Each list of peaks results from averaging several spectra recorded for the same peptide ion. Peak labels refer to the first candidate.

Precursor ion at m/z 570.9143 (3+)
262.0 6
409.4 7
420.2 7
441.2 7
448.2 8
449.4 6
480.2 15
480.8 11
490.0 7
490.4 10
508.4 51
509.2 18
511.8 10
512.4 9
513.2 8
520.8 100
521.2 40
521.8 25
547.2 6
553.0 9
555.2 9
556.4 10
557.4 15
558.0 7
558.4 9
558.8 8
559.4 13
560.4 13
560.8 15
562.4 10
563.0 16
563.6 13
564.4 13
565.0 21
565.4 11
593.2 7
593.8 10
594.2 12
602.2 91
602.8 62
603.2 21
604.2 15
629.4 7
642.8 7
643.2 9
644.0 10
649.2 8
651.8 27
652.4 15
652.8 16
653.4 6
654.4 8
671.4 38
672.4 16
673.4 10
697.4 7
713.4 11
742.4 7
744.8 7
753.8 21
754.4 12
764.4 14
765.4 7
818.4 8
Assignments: 520.8 (y9^2), 602.2 (y10^2), 508.4 (b5), 671.4 (b6), 651.8 (y11^2), 753.8 (y13^2), 509.2 (b5 isotope), 672.4 (b6 isotope), 764.4 (y7), 490.4 (b5-18), 818.4 (b7), 649.2 (y6), 765.4 (y7 isotope), 409.4 (b4), 420.2 (y4)
Proposed peptide: GFGFVYFEDNDSADK (very high, 99%)
Elemental formula: C78H103N17O27
Monoisotopic mass: 1709.7209 Da
Matched intensity: 41%

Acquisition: The specimen is from Danio rerio. MS/MS fragmentation: CID. Fragment tolerance: 0.5 m/z.